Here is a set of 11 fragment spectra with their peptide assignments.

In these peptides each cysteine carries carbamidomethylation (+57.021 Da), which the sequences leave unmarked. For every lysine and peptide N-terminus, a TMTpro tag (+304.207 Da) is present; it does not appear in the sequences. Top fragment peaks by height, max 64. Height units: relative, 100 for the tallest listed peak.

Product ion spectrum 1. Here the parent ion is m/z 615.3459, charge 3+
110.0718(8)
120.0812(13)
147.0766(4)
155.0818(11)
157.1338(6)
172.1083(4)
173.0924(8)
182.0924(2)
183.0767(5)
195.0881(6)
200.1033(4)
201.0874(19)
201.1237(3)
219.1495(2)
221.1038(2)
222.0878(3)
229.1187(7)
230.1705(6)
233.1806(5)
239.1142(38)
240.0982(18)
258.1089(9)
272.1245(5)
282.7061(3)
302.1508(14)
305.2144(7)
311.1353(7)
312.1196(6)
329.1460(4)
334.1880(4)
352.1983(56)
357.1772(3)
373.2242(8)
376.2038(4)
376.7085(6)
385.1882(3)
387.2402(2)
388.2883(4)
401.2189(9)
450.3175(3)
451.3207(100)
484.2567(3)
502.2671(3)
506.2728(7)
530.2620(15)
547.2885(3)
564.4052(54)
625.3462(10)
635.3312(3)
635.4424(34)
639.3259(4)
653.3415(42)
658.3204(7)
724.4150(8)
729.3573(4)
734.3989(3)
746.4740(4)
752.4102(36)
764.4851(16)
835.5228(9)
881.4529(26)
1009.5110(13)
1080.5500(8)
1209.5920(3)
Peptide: M[Oxidation]ICQQVEAIK
Chance of being right: 90%
Peak labels: {"451.3207": "y_1", "564.4052": "y_2", "635.4424": "y_3", "764.4851": "y_4", "1080.5500": "b_6", "305.2144": "intact tag", "746.4740": "y_4-H2O", "1209.5920": "b_7", "282.7061": "y_2++", "357.1772": "int. QVE"}

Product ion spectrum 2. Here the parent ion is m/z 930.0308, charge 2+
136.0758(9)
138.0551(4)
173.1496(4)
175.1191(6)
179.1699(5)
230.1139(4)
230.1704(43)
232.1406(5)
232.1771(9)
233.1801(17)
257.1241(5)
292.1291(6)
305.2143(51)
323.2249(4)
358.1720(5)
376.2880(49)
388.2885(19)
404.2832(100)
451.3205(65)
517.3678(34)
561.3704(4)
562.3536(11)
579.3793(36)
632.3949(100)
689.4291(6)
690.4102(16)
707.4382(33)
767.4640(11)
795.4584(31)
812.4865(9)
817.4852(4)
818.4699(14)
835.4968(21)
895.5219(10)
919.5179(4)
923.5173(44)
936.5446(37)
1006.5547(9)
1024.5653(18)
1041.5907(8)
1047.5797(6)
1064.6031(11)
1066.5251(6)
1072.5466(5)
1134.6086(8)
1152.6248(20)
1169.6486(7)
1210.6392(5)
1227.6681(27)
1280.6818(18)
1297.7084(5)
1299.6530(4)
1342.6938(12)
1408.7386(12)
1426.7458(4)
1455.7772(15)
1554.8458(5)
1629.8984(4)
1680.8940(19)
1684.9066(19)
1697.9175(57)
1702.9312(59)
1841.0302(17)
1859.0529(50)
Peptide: VLDYQTQQQK
Chance of being right: 99%
Peak labels: {"404.2832": "b_1", "632.3949": "b_3", "451.3205": "y_1", "305.2143": "intact tag", "1859.0529": "precursor", "376.2880": "a_1", "923.5173": "b_5", "936.5446": "y_5", "579.3793": "y_2", "517.3678": "b_2", "707.4382": "y_3", "795.4584": "b_4", "1227.6681": "y_7", "835.4968": "y_4", "1152.6248": "b_7", "1024.5653": "b_6", "1280.6818": "b_8", "690.4102": "y_3-NH3", "1455.7772": "y_9", "818.4699": "y_4-NH3", "1342.6938": "y_8", "1408.7386": "b_9", "1064.6031": "y_6", "767.4640": "a_4", "562.3536": "y_2-NH3", "895.5219": "a_5", "136.0758": "Y immonium", "1006.5547": "b_6-H2O", "1134.6086": "b_7-H2O", "1047.5797": "y_6-NH3", "689.4291": "y_3-H2O", "292.1291": "int. YQ", "1210.6392": "y_7-NH3", "358.1720": "int. QTQ", "257.1241": "int. QQ", "561.3704": "y_2-H2O", "230.1139": "int. QT", "817.4852": "y_4-H2O", "919.5179": "y_5-NH3"}

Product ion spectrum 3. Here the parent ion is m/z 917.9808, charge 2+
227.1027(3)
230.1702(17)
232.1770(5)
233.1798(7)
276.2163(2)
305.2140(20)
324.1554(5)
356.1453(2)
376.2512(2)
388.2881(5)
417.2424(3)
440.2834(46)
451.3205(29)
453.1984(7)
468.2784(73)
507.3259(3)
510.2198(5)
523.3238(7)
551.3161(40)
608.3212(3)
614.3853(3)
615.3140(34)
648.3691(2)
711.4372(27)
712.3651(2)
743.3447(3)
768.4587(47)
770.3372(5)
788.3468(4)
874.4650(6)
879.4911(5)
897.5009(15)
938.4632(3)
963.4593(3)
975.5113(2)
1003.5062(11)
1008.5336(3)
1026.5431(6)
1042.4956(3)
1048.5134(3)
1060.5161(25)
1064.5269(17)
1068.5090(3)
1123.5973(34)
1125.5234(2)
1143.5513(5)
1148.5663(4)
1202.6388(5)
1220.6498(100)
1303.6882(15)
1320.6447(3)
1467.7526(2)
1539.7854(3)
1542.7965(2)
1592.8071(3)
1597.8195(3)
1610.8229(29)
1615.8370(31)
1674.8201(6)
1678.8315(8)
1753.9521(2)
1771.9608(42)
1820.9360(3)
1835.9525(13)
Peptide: YM[Oxidation]PPEEGPYK
Chance of being right: 99%
Peak labels: {"1220.6498": "y_8", "468.2784": "b_1", "768.4587": "y_4", "440.2834": "a_1", "551.3161": "b_2-CH4SO", "615.3140": "b_2", "1123.5973": "y_7", "451.3205": "y_1", "711.4372": "y_3", "305.2140": "intact tag", "897.5009": "y_5", "1303.6882": "y_9-CH4SO", "1003.5062": "b_6-CH4SO", "453.1984": "int. PPEE", "874.4650": "b_5-CH4SO", "1026.5431": "y_6", "879.4911": "y_5-H2O", "1202.6388": "y_8-H2O", "324.1554": "int. PPE", "510.2198": "int. PPEEG", "1008.5336": "y_6-H2O", "938.4632": "b_5", "1320.6447": "b_9-CH4SO", "614.3853": "y_2", "227.1027": "int. PE", "648.3691": "b_3-CH4SO", "712.3651": "b_3", "356.1453": "int. PEE"}

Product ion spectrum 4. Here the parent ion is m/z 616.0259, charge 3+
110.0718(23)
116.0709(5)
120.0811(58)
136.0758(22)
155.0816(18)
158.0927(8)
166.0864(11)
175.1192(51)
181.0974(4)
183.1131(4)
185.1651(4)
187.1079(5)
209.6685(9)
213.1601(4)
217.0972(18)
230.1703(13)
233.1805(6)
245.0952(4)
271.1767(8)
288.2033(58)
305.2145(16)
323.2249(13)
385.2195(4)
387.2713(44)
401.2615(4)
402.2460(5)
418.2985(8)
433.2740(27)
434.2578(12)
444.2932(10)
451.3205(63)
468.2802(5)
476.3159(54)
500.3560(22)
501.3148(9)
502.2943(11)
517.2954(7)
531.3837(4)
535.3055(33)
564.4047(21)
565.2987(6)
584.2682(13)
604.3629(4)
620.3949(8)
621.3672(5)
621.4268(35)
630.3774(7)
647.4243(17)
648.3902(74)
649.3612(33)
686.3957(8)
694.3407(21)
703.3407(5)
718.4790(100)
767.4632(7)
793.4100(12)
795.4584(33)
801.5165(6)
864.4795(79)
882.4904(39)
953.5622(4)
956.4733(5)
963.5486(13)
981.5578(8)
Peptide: ETLFSVM[Oxidation]PGLK
Chance of being right: 99%
Peak labels: {"718.4790": "y_4", "864.4795": "b_5-H2O", "648.3902": "b_3", "451.3205": "y_1", "120.0811": "F immonium", "882.4904": "b_5", "621.4268": "y_3", "535.3055": "b_2", "795.4584": "b_4", "564.4047": "y_2", "155.0816": "int. PG", "305.2145": "intact tag", "963.5486": "b_6-H2O", "434.2578": "b_1", "620.3949": "a_3", "981.5578": "b_6", "517.2954": "b_2-H2O", "767.4632": "a_4", "630.3774": "b_3-H2O", "801.5165": "y_5-CH4SO", "187.1079": "int. SV", "245.0952": "int. M[Oxidation]P", "953.5622": "a_6"}

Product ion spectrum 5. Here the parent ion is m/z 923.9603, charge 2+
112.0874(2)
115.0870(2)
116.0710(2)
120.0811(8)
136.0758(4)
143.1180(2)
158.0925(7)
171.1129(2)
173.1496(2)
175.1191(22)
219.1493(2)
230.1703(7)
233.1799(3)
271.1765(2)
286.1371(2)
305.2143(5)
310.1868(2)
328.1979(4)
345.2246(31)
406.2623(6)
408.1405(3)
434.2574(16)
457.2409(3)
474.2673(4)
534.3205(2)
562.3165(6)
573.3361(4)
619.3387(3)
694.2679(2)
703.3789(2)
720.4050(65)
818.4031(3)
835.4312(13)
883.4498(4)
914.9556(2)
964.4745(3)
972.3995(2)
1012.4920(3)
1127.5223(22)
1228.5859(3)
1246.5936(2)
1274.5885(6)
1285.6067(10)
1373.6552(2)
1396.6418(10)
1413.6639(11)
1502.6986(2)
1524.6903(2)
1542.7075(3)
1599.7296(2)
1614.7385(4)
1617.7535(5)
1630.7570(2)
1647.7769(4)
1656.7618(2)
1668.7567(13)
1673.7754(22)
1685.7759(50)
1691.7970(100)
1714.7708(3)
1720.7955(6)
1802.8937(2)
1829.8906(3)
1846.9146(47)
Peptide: EQGTYEDFVEGLR
Chance of being right: 99%
Peak labels: {"720.4050": "y_6", "1846.9146": "precursor", "345.2246": "y_3", "175.1191": "y_1", "1127.5223": "b_7", "434.2574": "b_1", "835.4312": "y_7", "1413.6639": "y_12", "1396.6418": "y_12-NH3", "1285.6067": "y_11", "120.0811": "F immonium", "158.0925": "y_1-NH3", "562.3165": "b_2", "1274.5885": "b_8", "406.2623": "a_1", "305.2143": "intact tag", "474.2673": "y_4", "136.0758": "Y immonium", "573.3361": "y_5", "883.4498": "b_5", "328.1979": "y_3-NH3", "1012.4920": "b_6", "1228.5859": "y_10", "619.3387": "b_3", "457.2409": "y_4-NH3", "818.4031": "y_7-NH3", "964.4745": "y_8", "408.1405": "int. YED", "1373.6552": "b_9", "112.0874": "R-NH3 immonium", "1502.6986": "b_10", "271.1765": "y_2-NH3", "914.9556": "precursor-H2O++", "1246.5936": "a_8", "143.1180": "int. GL-CO", "171.1129": "int. GL", "534.3205": "a_2", "703.3789": "y_6-NH3"}

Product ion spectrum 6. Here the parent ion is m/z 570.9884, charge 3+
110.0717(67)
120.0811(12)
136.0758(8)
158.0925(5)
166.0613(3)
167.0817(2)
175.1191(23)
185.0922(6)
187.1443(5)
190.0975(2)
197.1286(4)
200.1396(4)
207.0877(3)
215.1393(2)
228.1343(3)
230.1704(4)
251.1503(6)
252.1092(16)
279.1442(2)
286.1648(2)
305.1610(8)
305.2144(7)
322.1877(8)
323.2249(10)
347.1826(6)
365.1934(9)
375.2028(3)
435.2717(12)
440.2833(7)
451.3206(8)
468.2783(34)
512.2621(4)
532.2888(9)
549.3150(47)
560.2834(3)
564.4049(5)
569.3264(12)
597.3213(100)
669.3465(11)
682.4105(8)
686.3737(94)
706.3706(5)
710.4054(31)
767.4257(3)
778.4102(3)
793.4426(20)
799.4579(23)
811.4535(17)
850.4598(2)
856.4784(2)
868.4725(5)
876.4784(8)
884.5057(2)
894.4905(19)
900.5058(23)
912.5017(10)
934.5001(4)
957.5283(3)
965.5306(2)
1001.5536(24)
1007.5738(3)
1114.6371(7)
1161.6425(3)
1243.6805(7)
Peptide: YEITTIHNLFR
Chance of being right: 99%
Peak labels: {"597.3213": "b_2", "686.3737": "y_5", "110.0717": "H immonium", "549.3150": "y_4", "468.2783": "b_1", "710.4054": "b_3", "1001.5536": "y_8", "900.5058": "y_7", "799.4579": "y_6", "175.1191": "y_1", "793.4426": "b_4-H2O", "894.4905": "b_5-H2O", "811.4535": "b_4", "252.1092": "int. HN", "569.3264": "a_2", "120.0811": "F immonium", "435.2717": "y_3", "669.3465": "y_5-NH3", "912.5017": "b_5", "532.2888": "y_4-NH3", "365.1934": "int. IHN", "136.0758": "Y immonium", "305.1610": "y_2-NH3", "322.1877": "y_2", "682.4105": "a_3", "305.2144": "intact tag", "1243.6805": "y_10", "440.2833": "a_1", "1114.6371": "y_9", "251.1503": "int. IH", "187.1443": "int. IT-CO", "158.0925": "y_1-NH3", "512.2621": "int. HNLF", "197.1286": "int. IT-H2O", "200.1396": "int. NL-CO", "228.1343": "int. NL", "1007.5738": "b_6-H2O", "375.2028": "int. NLF", "884.5057": "a_5", "215.1393": "int. IT"}

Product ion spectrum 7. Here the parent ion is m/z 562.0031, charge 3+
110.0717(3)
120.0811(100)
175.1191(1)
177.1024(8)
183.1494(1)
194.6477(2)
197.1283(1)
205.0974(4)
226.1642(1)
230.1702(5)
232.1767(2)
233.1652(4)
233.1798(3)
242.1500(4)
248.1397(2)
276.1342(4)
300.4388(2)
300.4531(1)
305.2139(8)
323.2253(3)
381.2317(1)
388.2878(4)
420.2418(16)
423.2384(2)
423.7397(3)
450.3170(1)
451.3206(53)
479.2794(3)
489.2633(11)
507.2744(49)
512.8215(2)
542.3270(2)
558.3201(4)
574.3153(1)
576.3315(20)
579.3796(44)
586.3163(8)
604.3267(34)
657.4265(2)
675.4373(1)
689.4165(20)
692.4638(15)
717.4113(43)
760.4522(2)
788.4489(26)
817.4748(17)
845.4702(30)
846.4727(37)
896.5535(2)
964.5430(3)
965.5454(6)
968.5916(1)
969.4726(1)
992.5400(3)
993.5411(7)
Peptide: DSPIAGFLQK
Chance of being right: 99%
Peak labels: {"120.0811": "F immonium", "451.3206": "y_1", "507.2744": "b_2", "579.3796": "y_2", "717.4113": "b_4", "604.3267": "b_3", "845.4702": "b_6", "788.4489": "b_5", "576.3315": "a_3", "689.4165": "a_4", "817.4748": "a_6", "420.2418": "b_1", "692.4638": "y_3", "489.2633": "b_2-H2O", "586.3163": "b_3-H2O", "177.1024": "int. GF-CO", "305.2139": "intact tag", "242.1500": "int. LQ", "205.0974": "int. GF", "276.1342": "int. AGF", "992.5400": "b_7", "479.2794": "a_2", "964.5430": "a_7", "760.4522": "a_5", "896.5535": "y_5", "226.1642": "y_1++", "675.4373": "y_3-NH3"}

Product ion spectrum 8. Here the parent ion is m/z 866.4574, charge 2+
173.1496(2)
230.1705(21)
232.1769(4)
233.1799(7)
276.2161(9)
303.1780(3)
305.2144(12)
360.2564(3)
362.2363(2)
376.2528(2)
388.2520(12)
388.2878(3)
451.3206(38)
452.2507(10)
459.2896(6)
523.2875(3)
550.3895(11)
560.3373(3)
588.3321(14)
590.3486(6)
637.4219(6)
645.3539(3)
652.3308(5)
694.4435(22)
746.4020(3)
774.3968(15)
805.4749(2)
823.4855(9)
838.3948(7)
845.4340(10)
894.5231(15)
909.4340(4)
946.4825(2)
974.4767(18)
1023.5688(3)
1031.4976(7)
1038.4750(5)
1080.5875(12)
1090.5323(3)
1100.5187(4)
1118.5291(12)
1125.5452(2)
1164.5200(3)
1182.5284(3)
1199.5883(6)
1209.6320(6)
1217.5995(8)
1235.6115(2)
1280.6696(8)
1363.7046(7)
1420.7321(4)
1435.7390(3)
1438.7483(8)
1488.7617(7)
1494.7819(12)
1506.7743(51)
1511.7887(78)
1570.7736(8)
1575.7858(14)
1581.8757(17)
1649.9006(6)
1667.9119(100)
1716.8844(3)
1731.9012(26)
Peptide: M[Oxidation]AEGEAEGSVK
Chance of being right: 99%
Peak labels: {"451.3206": "y_1", "1731.9012": "precursor", "694.4435": "y_4", "974.4767": "b_7-CH4SO", "894.5231": "y_6", "774.3968": "b_5-CH4SO", "588.3321": "b_3-CH4SO", "1080.5875": "y_8", "305.2144": "intact tag", "1118.5291": "b_9-CH4SO", "550.3895": "y_2", "452.2507": "b_1", "845.4340": "b_6-CH4SO", "823.4855": "y_5", "1280.6696": "y_10", "1217.5995": "b_10-CH4SO", "838.3948": "b_5", "1031.4976": "b_8-CH4SO", "1209.6320": "y_9", "637.4219": "y_3", "459.2896": "b_2-CH4SO", "652.3308": "b_3", "1038.4750": "b_7", "909.4340": "b_6", "645.3539": "b_4-CH4SO", "523.2875": "b_2", "1182.5284": "b_9", "1164.5200": "b_9-H2O", "1023.5688": "y_7", "805.4749": "y_5-H2O"}

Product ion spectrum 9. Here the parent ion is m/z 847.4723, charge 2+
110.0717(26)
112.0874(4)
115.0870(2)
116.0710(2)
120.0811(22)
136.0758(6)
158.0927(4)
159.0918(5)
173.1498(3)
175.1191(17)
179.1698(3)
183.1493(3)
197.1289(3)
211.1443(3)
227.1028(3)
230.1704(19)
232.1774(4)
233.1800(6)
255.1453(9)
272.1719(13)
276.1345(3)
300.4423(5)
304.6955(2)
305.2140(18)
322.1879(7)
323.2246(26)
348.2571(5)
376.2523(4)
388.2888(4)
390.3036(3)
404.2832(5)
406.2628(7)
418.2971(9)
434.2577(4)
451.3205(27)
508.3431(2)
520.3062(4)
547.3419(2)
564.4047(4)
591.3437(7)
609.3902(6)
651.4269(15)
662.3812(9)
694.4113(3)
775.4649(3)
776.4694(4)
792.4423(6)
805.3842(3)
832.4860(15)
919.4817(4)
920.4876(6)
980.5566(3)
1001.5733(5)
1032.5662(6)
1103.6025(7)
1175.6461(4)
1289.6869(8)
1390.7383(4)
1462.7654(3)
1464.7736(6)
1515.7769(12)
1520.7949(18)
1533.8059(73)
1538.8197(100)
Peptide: TNAALGFAQMLPR
Chance of being right: 99%
Peak labels: {"120.0811": "F immonium", "305.2140": "intact tag", "175.1191": "y_1", "832.4860": "b_6", "272.1719": "y_2", "662.3812": "b_4", "255.1453": "y_2-NH3", "1103.6025": "y_10", "406.2628": "b_1", "591.3437": "b_3", "1032.5662": "y_9", "919.4817": "y_8", "158.0927": "y_1-NH3", "520.3062": "b_2", "112.0874": "R-NH3 immonium", "775.4649": "b_5", "276.1345": "int. GFA"}

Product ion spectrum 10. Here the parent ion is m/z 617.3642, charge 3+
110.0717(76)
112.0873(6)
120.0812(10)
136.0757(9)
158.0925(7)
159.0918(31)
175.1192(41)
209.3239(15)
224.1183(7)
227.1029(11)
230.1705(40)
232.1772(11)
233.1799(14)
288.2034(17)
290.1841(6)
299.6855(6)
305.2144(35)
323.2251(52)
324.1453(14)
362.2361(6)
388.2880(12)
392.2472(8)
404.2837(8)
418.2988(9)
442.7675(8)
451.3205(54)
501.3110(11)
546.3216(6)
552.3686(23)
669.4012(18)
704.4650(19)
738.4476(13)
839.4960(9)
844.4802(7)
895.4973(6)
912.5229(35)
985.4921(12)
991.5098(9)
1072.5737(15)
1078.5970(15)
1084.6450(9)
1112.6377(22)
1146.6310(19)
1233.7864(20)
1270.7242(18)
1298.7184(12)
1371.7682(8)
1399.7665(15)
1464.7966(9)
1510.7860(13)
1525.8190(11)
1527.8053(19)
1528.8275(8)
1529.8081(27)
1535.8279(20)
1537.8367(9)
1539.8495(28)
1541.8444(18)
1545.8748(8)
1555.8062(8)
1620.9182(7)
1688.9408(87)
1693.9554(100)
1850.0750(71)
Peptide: GRPAPEVTWTK
Chance of being right: 99%
Peak labels: {"1850.0750": "precursor", "451.3205": "y_1", "305.2144": "intact tag", "912.5229": "b_6", "159.0918": "W immonium", "552.3686": "y_2", "1112.6377": "b_8", "669.4012": "b_4-NH3", "1270.7242": "a_9", "1399.7665": "b_10", "738.4476": "y_3", "1298.7184": "b_9", "501.3110": "b_2-NH3", "839.4960": "y_4", "1084.6450": "a_8", "392.2472": "b_5++", "1371.7682": "a_10", "299.6855": "b_3-NH3++", "362.2361": "b_1", "112.0873": "R-NH3 immonium", "895.4973": "b_6-NH3"}

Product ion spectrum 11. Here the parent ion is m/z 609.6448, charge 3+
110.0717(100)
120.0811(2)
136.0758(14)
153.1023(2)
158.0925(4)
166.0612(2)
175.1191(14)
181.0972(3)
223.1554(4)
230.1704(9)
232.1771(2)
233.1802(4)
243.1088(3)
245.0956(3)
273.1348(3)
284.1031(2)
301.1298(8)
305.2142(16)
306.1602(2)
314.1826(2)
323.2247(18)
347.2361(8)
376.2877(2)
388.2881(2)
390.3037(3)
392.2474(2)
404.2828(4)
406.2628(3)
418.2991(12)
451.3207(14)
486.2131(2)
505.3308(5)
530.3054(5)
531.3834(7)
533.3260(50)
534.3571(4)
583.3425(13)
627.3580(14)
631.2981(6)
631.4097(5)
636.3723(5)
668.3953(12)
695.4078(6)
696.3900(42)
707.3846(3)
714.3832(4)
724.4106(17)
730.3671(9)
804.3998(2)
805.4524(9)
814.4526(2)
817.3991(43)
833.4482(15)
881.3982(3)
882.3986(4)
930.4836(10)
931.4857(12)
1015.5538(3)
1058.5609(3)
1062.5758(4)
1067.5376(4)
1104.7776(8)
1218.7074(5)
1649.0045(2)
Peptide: LDYHISVQNM[Oxidation]MR
Chance of being right: 95%
Peak labels: {"110.0717": "H immonium", "533.3260": "b_2", "817.3991": "y_7-CH4SO", "696.3900": "b_3", "305.2142": "intact tag", "833.4482": "b_4", "175.1191": "y_1", "136.0758": "Y immonium", "668.3953": "a_3", "418.2991": "b_1", "930.4836": "y_8-CH4SO", "805.4524": "a_4", "730.3671": "y_6-CH4SO", "301.1298": "int. YH", "631.2981": "y_5-CH4SO", "505.3308": "a_2", "1067.5376": "y_9-CH4SO", "158.0925": "y_1-NH3", "243.1088": "int. QN", "390.3037": "a_1", "1015.5538": "b_6-H2O", "273.1348": "int. YH-CO", "881.3982": "y_7", "306.1602": "y_2"}

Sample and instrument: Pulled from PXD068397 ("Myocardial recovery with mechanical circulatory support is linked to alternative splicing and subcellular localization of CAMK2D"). The sample was prepared from Homo sapiens. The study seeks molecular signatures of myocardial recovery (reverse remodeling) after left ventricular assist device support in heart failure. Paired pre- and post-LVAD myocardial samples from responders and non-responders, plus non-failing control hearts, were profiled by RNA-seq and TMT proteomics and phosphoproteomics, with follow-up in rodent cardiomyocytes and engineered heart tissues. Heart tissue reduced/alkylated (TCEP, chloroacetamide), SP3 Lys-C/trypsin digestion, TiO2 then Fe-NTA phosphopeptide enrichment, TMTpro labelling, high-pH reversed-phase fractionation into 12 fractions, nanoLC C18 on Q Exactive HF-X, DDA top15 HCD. Protease: trypsin. Analysis was carried out on Q Exactive HF-X. Processing: isotope clusters collapsed and converted to charge 1; other peaks left as measured.